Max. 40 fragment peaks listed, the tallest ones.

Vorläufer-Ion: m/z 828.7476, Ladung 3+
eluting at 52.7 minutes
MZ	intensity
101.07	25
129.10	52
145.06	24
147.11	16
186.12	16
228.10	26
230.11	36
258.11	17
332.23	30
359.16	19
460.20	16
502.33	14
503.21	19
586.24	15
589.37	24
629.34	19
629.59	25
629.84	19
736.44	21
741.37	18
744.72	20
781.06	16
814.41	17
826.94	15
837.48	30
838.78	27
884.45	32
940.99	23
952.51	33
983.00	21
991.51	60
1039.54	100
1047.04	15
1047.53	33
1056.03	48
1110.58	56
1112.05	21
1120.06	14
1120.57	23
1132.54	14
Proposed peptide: [+43.0058]-TTQETIDKTANQASDTFSGIGKK - secure
PTMs: carbamylation on the N-terminus | Calculated mass: 2483.2140 Da | Precursor error: +2.8 ppm | Matched intensity: 83% | Source protein: Adipogenesis regulatory factor (ADIRF, Q15847) | Location: 49-71 | Neutral mass: 2483.221 Da | Order not shown by the fragments: K8-A10, N11-Q12, G19-I20, G21-K22
Peak annotations:
101.07: imm(Q)
129.10: y1-H2O
145.06: b1
147.11: y1
186.12: internal GK
228.10: b2-H2O
230.11: internal TQ
258.11: internal QE
332.23: y3
359.16: internal TQE
460.20: internal TQET
502.33: y5
503.21: b4
586.24: b5-H2O
589.37: y6
736.44: y7
826.94: y16²⁺
837.48: y8
884.45: y17²⁺
940.99: y18²⁺
952.51: y9
983.00: y19-NH3²⁺
991.51: y19²⁺
1039.54: y10
1047.04: y20-H2O²⁺
1047.53: y20-NH3²⁺
1056.03: y20²⁺
1110.58: y11
1120.06: y21²⁺
1120.57: y21²⁺ isotope
1132.54: b10

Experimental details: The sample was prepared from Homo sapiens. Conditions of this sample: run type: fraction series; material: ureter tissue; clinical group: healthy; extract: whole tissue protein extract, OFFGel isoelectric focusing prefractionation, tryptic digest; method: Q Exactive, 120 min reversed-phase gradient, DDA; fraction: OFFGel fraction 2. Digestion: trypsin. Frag. method: HCD.